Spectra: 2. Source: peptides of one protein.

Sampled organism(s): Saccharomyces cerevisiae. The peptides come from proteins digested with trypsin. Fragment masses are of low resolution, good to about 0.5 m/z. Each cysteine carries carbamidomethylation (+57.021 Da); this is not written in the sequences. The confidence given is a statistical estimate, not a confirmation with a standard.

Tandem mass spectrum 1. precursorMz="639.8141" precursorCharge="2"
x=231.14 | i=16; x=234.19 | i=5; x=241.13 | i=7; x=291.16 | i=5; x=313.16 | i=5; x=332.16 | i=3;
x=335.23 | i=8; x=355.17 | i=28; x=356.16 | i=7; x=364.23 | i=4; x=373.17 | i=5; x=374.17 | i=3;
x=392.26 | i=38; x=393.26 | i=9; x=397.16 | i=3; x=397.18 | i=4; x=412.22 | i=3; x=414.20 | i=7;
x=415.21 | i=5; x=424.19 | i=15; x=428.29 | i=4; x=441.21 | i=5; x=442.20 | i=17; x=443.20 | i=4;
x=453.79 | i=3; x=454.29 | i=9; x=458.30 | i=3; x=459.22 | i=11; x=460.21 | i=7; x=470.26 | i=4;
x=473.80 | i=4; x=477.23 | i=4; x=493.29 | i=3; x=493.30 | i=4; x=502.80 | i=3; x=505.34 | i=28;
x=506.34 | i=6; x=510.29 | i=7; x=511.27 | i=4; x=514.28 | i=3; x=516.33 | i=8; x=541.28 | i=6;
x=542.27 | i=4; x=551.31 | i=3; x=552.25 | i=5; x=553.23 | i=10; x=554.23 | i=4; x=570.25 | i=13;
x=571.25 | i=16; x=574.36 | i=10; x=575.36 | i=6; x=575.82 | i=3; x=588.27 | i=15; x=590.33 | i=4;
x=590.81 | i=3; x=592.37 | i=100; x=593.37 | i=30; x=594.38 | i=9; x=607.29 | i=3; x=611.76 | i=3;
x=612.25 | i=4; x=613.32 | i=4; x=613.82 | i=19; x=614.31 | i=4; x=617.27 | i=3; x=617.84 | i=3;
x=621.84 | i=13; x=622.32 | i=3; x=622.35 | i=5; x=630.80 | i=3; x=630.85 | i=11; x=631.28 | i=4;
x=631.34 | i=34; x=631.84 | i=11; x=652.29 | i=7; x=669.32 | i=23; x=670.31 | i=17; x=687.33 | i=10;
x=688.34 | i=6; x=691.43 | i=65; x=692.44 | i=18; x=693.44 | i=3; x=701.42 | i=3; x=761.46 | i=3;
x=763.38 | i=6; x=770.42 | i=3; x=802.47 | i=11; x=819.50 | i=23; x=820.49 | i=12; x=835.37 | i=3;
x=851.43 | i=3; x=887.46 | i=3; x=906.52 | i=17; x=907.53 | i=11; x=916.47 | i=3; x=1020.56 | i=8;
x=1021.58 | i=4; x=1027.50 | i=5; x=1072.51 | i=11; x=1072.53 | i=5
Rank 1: EENSQVSLGTSK
Confidence: 99%
Ion assignments:
a2: 231.14
y2: 234.19
b2-H2O: 241.13
y3: 335.23
b3-H2O: 355.17
b3: 373.17
y4: 392.26
y4 13C: 393.26
b4-H2O: 442.20
b4: 460.21
y5: 505.34
y5 13C: 506.34
b5-H2O: 570.25
b5-NH3: 571.25
y6-H2O: 574.36
b5: 588.27
y6: 592.37
y6 13C: 593.37
precursor-H2O 2+: 630.85
b6-H2O: 669.32
b6: 687.33
b6 13C: 688.34
y7: 691.43
y7 13C: 692.44
y8-NH3: 802.47
y8: 819.50
y8 13C: 820.49
b8: 887.46
y9: 906.52
y9 13C: 907.53
y10: 1020.56
y10 13C: 1021.58
b10-H2O: 1027.50

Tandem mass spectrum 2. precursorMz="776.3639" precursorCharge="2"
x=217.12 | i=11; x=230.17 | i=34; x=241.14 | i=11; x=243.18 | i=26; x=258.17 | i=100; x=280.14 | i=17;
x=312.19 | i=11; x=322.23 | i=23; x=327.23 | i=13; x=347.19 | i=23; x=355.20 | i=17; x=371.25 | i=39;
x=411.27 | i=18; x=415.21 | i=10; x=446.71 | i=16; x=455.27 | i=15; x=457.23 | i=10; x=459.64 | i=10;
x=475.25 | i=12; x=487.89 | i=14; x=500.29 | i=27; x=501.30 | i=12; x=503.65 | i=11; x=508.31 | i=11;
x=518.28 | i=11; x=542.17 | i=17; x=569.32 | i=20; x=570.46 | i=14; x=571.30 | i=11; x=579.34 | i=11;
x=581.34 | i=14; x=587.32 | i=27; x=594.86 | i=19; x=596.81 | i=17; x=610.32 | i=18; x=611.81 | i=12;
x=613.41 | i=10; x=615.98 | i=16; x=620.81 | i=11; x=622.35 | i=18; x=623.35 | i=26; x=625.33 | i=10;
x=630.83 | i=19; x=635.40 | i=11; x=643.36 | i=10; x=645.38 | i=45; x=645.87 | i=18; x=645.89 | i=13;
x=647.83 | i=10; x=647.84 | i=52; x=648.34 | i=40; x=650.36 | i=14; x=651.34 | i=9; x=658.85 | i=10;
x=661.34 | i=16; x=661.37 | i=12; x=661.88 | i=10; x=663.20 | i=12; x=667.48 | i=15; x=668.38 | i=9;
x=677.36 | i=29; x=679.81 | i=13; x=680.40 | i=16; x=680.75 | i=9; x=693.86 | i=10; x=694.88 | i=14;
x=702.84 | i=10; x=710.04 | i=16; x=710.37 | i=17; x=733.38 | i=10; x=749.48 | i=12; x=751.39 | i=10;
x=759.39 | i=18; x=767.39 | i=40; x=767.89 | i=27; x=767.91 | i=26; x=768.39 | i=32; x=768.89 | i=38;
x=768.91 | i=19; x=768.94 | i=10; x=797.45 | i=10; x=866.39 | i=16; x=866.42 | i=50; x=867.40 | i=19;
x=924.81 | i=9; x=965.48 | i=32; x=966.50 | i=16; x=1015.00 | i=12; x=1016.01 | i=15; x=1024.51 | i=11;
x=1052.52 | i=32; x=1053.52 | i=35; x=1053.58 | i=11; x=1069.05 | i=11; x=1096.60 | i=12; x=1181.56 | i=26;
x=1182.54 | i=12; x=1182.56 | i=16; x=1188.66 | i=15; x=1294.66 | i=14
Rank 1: WAIESVDENWRF
Confidence: 99%
Ion assignments:
a2: 230.17
b2: 258.17
y2: 322.23
b3: 371.25
b4: 500.29
b4 13C: 501.30
y3: 508.31
b5-H2O: 569.32
b5: 587.32
y4: 622.35
y10 2+: 647.84
y5-H2O: 733.38
y5: 751.39
precursor-H2O 2+: 767.39
y6: 866.42
y6 13C: 867.40
y7: 965.48
y7 13C: 966.50
y8: 1052.52
y9: 1181.56
y9 13C: 1182.54
y10: 1294.66

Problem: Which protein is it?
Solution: DNA topoisomerase 1 (TOP1, P04786).

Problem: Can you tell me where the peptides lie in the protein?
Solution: EENSQVSLGTSK (713-724), WAIESVDENWRF (758-769).

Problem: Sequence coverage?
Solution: Sequence coverage is 3% (24 of 769 residues).